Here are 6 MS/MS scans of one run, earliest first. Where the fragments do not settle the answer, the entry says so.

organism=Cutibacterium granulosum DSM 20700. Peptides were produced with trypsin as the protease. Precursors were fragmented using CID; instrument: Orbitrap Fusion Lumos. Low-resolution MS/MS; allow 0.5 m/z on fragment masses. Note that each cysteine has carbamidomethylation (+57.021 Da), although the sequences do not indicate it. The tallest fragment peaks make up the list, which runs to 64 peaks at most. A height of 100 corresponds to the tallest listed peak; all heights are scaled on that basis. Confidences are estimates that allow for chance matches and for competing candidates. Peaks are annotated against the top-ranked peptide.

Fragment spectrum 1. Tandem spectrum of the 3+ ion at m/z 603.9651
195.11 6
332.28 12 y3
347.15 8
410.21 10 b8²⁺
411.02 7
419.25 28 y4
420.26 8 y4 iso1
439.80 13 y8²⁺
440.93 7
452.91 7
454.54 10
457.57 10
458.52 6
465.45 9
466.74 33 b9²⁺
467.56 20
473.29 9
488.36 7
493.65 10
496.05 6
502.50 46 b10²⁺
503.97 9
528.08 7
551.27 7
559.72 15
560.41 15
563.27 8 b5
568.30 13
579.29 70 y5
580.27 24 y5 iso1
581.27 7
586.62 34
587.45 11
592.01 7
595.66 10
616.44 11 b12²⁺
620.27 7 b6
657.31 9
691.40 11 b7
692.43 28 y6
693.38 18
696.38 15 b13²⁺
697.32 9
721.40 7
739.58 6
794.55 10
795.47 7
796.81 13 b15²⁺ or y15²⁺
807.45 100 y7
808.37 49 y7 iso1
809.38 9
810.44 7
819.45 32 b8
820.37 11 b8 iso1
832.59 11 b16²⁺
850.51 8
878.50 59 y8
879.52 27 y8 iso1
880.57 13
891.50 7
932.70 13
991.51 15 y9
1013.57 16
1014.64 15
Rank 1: AFKESGAQIADLCSNAK 0.99
Modifications: only the fixed ones
Precursor mass error: +0.4 ppm
Explained intensity: 61%
Neutral mass: 1808.873 Da
Residues the ladder does not order: A1-S5, N15-A16

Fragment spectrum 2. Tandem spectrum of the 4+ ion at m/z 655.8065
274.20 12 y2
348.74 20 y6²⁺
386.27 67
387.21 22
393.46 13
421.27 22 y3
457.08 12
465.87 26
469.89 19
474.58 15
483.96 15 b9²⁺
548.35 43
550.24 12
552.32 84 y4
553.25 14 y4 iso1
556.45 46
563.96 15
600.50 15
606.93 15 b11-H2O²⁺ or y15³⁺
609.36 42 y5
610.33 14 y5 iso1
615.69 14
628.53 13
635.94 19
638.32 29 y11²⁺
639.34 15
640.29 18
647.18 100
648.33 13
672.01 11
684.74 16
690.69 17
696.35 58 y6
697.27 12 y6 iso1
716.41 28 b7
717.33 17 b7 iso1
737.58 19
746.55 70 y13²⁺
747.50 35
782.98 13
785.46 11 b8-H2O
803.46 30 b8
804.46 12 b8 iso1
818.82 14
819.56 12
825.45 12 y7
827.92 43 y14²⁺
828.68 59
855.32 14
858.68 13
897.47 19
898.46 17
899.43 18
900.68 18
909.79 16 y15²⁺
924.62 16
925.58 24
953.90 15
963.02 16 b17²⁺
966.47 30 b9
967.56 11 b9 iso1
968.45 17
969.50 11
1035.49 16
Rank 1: SKINDGTSYYTDIHLSESGMM(ox)VR 0.80 / SKINDGTSYYTDIHLSESGM(ox)MVR 0.15
Neutral mass: 2619.197 Da

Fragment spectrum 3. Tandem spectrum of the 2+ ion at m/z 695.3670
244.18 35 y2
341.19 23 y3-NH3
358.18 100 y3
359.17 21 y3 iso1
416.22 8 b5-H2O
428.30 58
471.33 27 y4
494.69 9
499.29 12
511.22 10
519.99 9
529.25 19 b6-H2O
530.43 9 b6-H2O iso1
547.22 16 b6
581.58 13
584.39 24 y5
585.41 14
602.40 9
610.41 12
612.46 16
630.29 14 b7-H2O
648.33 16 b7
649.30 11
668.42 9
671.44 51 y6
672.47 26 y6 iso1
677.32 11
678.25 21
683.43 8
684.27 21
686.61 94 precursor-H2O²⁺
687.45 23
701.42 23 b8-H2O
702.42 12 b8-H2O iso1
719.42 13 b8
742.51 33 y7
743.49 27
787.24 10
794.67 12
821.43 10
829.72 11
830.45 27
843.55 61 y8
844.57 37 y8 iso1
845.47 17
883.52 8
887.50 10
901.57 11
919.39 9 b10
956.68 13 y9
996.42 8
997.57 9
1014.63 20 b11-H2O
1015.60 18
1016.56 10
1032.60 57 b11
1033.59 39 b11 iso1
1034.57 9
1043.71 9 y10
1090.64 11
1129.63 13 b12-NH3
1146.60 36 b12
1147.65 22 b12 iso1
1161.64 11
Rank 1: SGSDSLTASLLNPK 0.99
Modifications: none
Precursor mass error: +3.4 ppm
Explained intensity: 64%
Neutral mass: 1388.719 Da
Residues the ladder does not order: S1-D4, P13-K14

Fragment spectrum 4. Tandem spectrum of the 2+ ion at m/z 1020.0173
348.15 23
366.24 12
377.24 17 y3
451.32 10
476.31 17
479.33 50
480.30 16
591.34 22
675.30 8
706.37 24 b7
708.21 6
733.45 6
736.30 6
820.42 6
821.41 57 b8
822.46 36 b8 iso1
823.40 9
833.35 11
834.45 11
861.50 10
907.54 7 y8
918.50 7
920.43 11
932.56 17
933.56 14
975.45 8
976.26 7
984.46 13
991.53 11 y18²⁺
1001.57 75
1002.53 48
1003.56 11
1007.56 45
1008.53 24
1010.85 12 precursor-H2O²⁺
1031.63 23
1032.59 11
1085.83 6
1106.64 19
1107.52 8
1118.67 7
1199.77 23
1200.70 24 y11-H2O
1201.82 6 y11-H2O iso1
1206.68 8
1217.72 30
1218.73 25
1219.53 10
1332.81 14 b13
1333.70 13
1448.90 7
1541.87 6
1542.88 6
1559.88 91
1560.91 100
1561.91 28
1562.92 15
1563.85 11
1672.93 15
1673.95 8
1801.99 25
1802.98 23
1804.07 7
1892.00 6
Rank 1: GASKM(ox)SKDIVVEAMAQTTR 0.90
Modifications: oxidation on M5
Precursor mass error: +0.7 ppm
Explained intensity: 17%
Neutral mass: 2038.020 Da
Residues the ladder does not order: A2-K7, I9-V11, E12-A13, M14-Q16, T17-R19

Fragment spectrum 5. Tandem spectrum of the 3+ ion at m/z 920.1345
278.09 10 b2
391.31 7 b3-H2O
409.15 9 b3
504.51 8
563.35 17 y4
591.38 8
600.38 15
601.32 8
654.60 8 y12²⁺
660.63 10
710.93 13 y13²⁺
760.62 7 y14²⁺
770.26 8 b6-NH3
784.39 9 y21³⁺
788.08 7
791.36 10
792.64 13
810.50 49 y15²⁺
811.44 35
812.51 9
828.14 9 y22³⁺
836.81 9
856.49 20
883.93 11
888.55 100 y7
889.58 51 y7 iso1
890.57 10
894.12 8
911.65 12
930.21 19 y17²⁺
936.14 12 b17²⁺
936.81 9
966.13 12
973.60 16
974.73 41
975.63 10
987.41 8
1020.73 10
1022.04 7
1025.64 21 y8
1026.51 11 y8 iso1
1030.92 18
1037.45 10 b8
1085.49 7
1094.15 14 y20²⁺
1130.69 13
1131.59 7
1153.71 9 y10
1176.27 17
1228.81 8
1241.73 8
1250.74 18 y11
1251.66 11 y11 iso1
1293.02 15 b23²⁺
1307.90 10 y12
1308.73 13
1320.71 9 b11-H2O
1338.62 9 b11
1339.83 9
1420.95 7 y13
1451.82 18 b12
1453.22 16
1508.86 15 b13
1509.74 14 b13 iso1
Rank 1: YNMYQSLHTTVLGPGAHPVEFQIR 0.99
Modifications: none
Precursor mass error: +4.3 ppm
Explained intensity: 55%
Neutral mass: 2757.382 Da
Residues the ladder does not order: Y1-N2, Q5-L7, G15-A16, P18-E20, F21-I23

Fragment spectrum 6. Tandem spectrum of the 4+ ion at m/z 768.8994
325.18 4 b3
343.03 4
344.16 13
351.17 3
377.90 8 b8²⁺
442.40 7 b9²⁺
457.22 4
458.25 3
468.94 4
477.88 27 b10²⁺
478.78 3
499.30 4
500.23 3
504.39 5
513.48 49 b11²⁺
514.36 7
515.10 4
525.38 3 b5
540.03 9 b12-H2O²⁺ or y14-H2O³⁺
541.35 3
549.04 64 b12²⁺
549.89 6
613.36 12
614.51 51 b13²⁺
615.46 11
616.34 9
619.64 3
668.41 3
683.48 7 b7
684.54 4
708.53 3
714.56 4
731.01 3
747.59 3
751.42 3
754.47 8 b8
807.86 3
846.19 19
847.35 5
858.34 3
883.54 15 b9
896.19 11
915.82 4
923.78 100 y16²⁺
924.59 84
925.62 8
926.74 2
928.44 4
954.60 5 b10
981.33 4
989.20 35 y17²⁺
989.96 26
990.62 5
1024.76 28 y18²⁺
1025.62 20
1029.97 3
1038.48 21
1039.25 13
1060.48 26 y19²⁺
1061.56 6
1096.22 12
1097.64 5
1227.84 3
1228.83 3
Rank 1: RPASLSAAEAAAMPLTSITAWEGLHDHLR 0.90
Modifications: none
Precursor mass error: +2.4 ppm
Explained intensity: 54%
Neutral mass: 3071.568 Da
Residues the ladder does not order: R1-A3, S4-L5, S6-A7, P14-R29